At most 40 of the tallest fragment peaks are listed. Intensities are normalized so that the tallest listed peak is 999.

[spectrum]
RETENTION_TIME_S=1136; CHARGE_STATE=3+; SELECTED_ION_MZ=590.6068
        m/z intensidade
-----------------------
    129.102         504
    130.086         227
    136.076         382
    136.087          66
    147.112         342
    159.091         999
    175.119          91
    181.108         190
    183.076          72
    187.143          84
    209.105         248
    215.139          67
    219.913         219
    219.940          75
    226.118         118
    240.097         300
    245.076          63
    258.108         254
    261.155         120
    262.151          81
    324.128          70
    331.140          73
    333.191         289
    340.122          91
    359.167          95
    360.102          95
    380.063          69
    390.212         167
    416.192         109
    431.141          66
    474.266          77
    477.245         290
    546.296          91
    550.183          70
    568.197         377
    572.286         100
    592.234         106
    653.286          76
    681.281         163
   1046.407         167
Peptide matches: {"HADEDIYSDHINVNK": "99%"}
Modifications: none
Formula: C75H112N22O28
Calculated monoisotopic mass: 1768.8016 Da
Mass error: -1.7 ppm
Cleavages seen: 9 of 14
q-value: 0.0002
Species: Plasmodium falciparum
Measured neutral mass: 1768.799 Da
Order not shown by the fragments: H1-A2, E4-D5, Y7-D9, N12-V13
Annotated peaks:
129.10	y1-H2O
136.08	Imm-Y
568.20	b5
147.11	y1
209.11	b2
130.09	y1-NH3
181.11	a2
1046.41	b9
681.28	b6
261.16	y2
592.23	b10++
360.10	DED internal
340.12	SDH internal
474.27	y4
653.29	a6
324.13	b3
550.18	b5-H2O
431.14	ADED internal

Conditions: Species of origin: Plasmodium falciparum 3D7. Experimental condition: genotype: episomal PfRbx1-myc expression; treatment: Myc-Trap immunoprecipitation; extract: anti-Myc immunoprecipitate eluate. Protease used: trypsin. The spectra come from Q Exactive HF, and fragmentation was by HCD.